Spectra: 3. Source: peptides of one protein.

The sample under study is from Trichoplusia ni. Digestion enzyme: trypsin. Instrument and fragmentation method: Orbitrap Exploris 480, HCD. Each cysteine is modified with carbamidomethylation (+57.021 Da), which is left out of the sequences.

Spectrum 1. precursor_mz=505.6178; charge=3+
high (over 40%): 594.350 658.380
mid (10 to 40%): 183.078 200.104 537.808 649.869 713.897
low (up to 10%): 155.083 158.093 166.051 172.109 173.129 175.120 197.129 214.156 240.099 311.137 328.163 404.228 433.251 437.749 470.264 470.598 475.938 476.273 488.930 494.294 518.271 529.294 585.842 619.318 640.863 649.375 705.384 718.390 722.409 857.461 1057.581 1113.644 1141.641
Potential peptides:
- AQQLSIRVTNSAAR [almost certain]
Peaks accounted for:
y(12)++	658.38
y(11)++	594.35
y(10)++	537.81
y(13)-NH3++	713.90
b(2)+	200.10
b(2)-NH3+	183.08
y(12)-NH3++	649.87
y(1)+	175.12
y(12)-H2O++	649.38
y(7)+	718.39
y(6)+	619.32
y(9)++	494.29
y(8)++	437.75
y(8)-NH3+	857.46
y(10)-NH3+	1057.58
b(3)+	328.16
y(5)+	518.27
y(13)++	722.41
b(3)-NH3+	311.14
a(2)+	172.11
y(11)-NH3++	585.84
y(4)+	404.23
y(10)-NH3++	529.29
y(1)-NH3+	158.09

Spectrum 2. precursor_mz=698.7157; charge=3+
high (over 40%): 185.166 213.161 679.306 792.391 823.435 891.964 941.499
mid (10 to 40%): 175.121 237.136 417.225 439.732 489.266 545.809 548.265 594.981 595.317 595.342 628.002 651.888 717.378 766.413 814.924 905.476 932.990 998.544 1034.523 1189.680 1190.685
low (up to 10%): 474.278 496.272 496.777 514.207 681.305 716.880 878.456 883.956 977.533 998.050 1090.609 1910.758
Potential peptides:
- VLVHNVRELEILMMQNR [almost certain]
Peaks accounted for:
y(14)++	891.96
y(15)++	941.50
y(13)++	823.44
a(2)+	185.17
b(2)+	213.16
y(5)+	679.31
y(6)+	792.39
y(7)+	905.48
b(10)++	595.34
y(14)+++ isotope	595.32
y(4)+	548.27
y(14)+++	594.98
y(13)-NH3++	814.92
y(15)-NH3++	932.99
y(3)+	417.23
y(1)+	175.12
b(11)++	651.89
y(15)+++	628.00
y(12)++	766.41
int(VH)	237.14
b(10)+ isotope	1190.69
y(8)+	1034.52
b(10)+	1189.68
y(11)++ isotope	717.38
b(8)++	474.28
y(16)++	998.05
y(11)++	716.88

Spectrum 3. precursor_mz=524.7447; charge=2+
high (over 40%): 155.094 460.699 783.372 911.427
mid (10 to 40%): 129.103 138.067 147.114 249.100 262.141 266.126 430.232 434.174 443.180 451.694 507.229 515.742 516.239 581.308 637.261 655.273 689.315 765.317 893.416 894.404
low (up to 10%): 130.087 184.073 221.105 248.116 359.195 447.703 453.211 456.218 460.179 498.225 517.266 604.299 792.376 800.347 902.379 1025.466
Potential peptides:
- HQSDRYDK [almost certain]
Peaks accounted for:
y(7)+	911.43
y(6)+	783.37
b(2)+	266.13
y(1)-H2O+	129.10
b(7)++	451.69
b(2)-NH3+	249.10
y(7)-NH3+	894.40
y(7)-H2O+	893.42
b(7)-NH3++	443.18
prec-NH3++	516.24
prec-H2O++	515.74
y(4)+	581.31
y(1)+	147.11
y(2)+	262.14
b(2)-H2O+	248.12
y(1)-NH3+	130.09
b(7)+	902.38
y(7)-NH3++	447.70
y(7)++	456.22

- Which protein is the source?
  60S ribosomal protein L32 (LOC113505587, A0A7E5WVI9).

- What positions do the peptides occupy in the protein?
  HQSDRYDK (22-29), VLVHNVRELEILMMQNR (76-92), AQQLSIRVTNSAAR (114-127).

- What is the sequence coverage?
  39 of the 134 residues, or 29%.